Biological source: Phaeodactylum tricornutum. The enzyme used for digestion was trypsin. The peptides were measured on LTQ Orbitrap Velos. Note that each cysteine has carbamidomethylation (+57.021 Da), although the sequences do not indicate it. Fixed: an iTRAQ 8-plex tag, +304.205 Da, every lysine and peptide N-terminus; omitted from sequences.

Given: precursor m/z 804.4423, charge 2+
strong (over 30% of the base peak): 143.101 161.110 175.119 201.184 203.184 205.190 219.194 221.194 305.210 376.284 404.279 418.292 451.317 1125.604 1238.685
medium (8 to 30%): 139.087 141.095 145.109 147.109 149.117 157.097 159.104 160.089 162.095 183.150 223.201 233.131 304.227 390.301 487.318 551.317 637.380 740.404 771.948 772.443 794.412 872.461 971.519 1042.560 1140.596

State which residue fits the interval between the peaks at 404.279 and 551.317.
A residue mass of 147.035, that of methionine (M) with oxidation, matches the observed gap of 147.038.

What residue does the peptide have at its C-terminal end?
Lysine, i.e. K.

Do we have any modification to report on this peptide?
Yes, namely oxidation on M2.

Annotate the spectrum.
404.279 [b1], 305.210 [cleaved tag], 451.317 [y1], 376.284 [a1], 637.380 [y3], 487.318 [b2-CH4SO], 1140.596 [y7-CH4SO], 551.317 [b2], 772.443 [precursor-CH4SO++], 794.412 [b4-CH4SO]

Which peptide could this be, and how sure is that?
VM(+15.99)FCIGEK (very high)

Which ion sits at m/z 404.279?
The peak at m/z 404.279 is assigned to b1, which represents the first residue (V), charge 1+.